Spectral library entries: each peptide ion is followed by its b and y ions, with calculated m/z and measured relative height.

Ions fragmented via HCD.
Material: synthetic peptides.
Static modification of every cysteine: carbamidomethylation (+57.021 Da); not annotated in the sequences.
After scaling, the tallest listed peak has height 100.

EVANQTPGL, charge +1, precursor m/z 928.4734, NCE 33
```text
1. 229.12[17%] b2
2. 286.18[100%] y3
3. 387.22[32%] y4
4. 414.20[18%] b4
5. 542.26[27%] b5
6. 643.30[27%] b6
```

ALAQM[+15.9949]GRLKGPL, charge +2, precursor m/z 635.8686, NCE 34
```text
1. 132.10[3%] y1
2. 185.13[100%] b2
3. 229.15[85%] y2
4. 256.17[23%] b3
5. 286.18[60%] y3
6. 384.22[11%] b4
7. 414.27[18%] y4
8. 444.26[4%] y8++
9. 493.28[5%] b9++
10. 508.29[23%] y9++
11. 521.79[9%] b10++
12. 527.36[6%] y5
13. 531.26[2%] b5
14. 543.81[70%] y10++
15. 570.32[4%] b11++
16. 600.35[18%] y11++
17. 683.46[4%] y6
18. 740.48[50%] y7
19. 744.38[8%] b7
20. 857.47[10%] b8
21. 887.51[34%] y8
22. 985.56[34%] b9
23. 1015.57[20%] y9
24. 1042.58[20%] b10
25. 1086.61[35%] y10
```

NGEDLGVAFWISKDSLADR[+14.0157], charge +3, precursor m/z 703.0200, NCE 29
```text
1. 172.07[12%] b2
2. 189.13[10%] y1
3. 301.11[12%] b3
4. 375.20[8%] y3
5. 409.72[2%] y7++
6. 416.14[11%] b4
7. 509.78[3%] y9++
8. 575.31[6%] y5
9. 602.82[12%] y10++
10. 676.35[18%] y11++
11. 690.34[9%] y6
12. 711.87[38%] y12++
13. 761.41[19%] y13++
14. 789.92[100%] y14++
15. 818.44[3%] y7
16. 846.46[32%] y15++
17. 903.97[60%] y16++
18. 905.47[21%] y8
19. 968.49[19%] y17++
20. 997.00[17%] y18++
21. 1018.55[14%] y9
22. 1204.63[10%] y10
23. 1351.70[2%] y11
24. 1422.74[3%] y12
```

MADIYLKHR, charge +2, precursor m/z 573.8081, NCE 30
```text
1. 175.12[28%] y1
2. 203.08[23%] b2
3. 312.18[33%] y2
4. 318.11[79%] b3
5. 358.71[12%] y5++
6. 415.26[25%] y6++
7. 431.20[14%] b4
8. 440.27[33%] y3
9. 472.77[30%] y7++
10. 508.29[32%] y8++
11. 553.36[47%] y4
12. 594.26[9%] b5
13. 707.34[5%] b6
14. 716.42[100%] y5
15. 829.50[25%] y6
16. 944.53[54%] y7
17. 1015.57[26%] y8
```

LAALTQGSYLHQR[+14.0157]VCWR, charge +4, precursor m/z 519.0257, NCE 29
```text
1. 185.13[45%] b2
2. 256.17[20%] b3
3. 352.52[1%] y7+++
4. 459.74[2%] y6++
5. 492.58[4%] y11+++
6. 528.27[11%] y7++
7. 535.27[6%] y12+++
8. 568.95[22%] y13+++
9. 584.81[8%] y8++
10. 606.65[8%] y14+++
11. 630.32[7%] y15+++
12. 654.00[4%] y16+++
13. 666.34[13%] y9++
14. 709.86[13%] y10++
15. 738.37[100%] y11++
16. 802.40[44%] y12++
17. 852.92[59%] y13++
18. 909.47[6%] y14++
```

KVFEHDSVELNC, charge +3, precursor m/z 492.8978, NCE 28
```text
1. 179.05[76%] y1
2. 228.17[2%] b2
3. 293.09[11%] y2
4. 375.24[1%] b3
5. 378.69[4%] b6++
6. 422.20[15%] b7++
7. 471.74[21%] b8++
8. 504.28[2%] b4
9. 536.26[100%] b9++
10. 592.80[36%] b10++
11. 649.82[10%] b11++
12. 756.37[4%] b6
13. 843.40[5%] b7
14. 942.47[9%] b8
15. 1071.51[18%] b9
16. 1184.59[3%] b10
```

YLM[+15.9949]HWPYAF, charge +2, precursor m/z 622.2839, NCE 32
```text
1. 166.09[100%] y1
2. 237.12[41%] y2
3. 277.15[7%] b2
4. 374.17[8%] b5++
5. 400.19[3%] y3
6. 422.69[21%] b6++
7. 424.19[8%] b3
8. 497.24[11%] y4
9. 504.23[4%] b7++
10. 561.25[21%] b4
11. 683.32[20%] y5
12. 747.33[64%] b5
13. 844.38[15%] b6
14. 1007.44[15%] b7
15. 1078.48[8%] b8
```

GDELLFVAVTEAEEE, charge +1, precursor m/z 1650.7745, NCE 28
```text
1. 302.10[6%] b3
2. 415.18[14%] b4
3. 477.18[7%] y4
4. 528.27[23%] b5
5. 675.33[42%] b6
6. 707.27[8%] y6
7. 774.40[54%] b7
8. 845.44[100%] b8
9. 877.38[8%] y8
10. 944.51[62%] b9
11. 976.45[12%] y9
12. 1045.56[18%] b10
13. 1245.64[12%] b12
14. 1374.68[6%] b13
```

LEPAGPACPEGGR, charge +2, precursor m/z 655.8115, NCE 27
```text
1. 243.13[5%] b2
2. 422.19[2%] y8++
3. 450.70[6%] y9++
4. 468.25[2%] b5
5. 486.22[1%] y10++
6. 515.26[4%] y5
7. 534.75[100%] y11++
8. 599.27[1%] y12++
9. 675.29[2%] y6
10. 843.38[7%] y8
11. 900.40[8%] y9
12. 971.44[3%] y10
13. 1068.49[9%] y11
```

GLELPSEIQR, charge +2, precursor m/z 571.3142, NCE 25
```text
1. 171.11[24%] b2
2. 175.12[1%] y1
3. 300.16[50%] b3
4. 303.18[1%] y2
5. 365.20[19%] y6++
6. 413.24[11%] b4
7. 416.26[2%] y3
8. 421.74[8%] y7++
9. 632.34[3%] y5
10. 729.39[100%] y6
11. 842.47[11%] y7
12. 971.52[6%] y8
```

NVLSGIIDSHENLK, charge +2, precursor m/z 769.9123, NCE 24
```text
1. 147.11[5%] y1
2. 214.12[61%] b2
3. 260.20[2%] y2
4. 327.20[37%] b3
5. 374.24[5%] y3
6. 414.23[15%] b4
7. 471.26[7%] b5
8. 503.28[5%] y4
9. 563.30[5%] y10++
10. 584.34[17%] b6
11. 606.81[27%] y11++
12. 640.34[5%] y5
13. 663.36[100%] y12++
14. 697.42[7%] b7
15. 712.89[10%] y13++
16. 727.37[15%] y6
17. 812.45[2%] b8
18. 842.40[29%] y7
19. 955.48[49%] y8
20. 1068.57[12%] y9
21. 1125.59[39%] y10
22. 1165.58[5%] b11
23. 1212.62[76%] y11
24. 1279.63[2%] b12
25. 1325.71[41%] y12
26. 1392.71[7%] b13
```

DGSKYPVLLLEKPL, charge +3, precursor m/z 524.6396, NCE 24
```text
1. 132.10[8%] y1
2. 229.15[24%] y2
3. 300.19[19%] y5++
4. 324.65[35%] b6++
5. 356.73[37%] y6++
6. 357.25[19%] y3
7. 374.19[12%] b7++
8. 388.18[2%] b4
9. 413.28[21%] y7++
10. 430.73[30%] b8++
11. 486.29[59%] y4
12. 487.27[28%] b9++
13. 543.81[4%] b10++
14. 551.25[22%] b5
15. 599.38[100%] y5
16. 648.30[6%] b6
17. 700.43[2%] y12++
18. 712.46[60%] y6
19. 720.91[4%] b13++
20. 747.37[87%] b7
21. 825.54[24%] y7
22. 860.45[81%] b8
23. 973.54[20%] b9
24. 1215.66[1%] b11
```

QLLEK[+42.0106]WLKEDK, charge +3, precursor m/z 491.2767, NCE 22
```text
1. 147.11[4%] y1
2. 242.15[7%] b2
3. 260.14[3%] y4++
4. 262.14[10%] y2
5. 316.68[2%] y5++
6. 355.23[1%] b3
7. 391.18[2%] y3
8. 409.72[13%] y6++
9. 494.78[55%] y7++
10. 519.28[2%] y4
11. 559.30[94%] y8++
12. 605.85[3%] b9++
13. 615.84[100%] y9++
14. 632.36[2%] y5
15. 663.36[5%] b10++
16. 672.38[10%] y10++
17. 818.44[1%] y6
```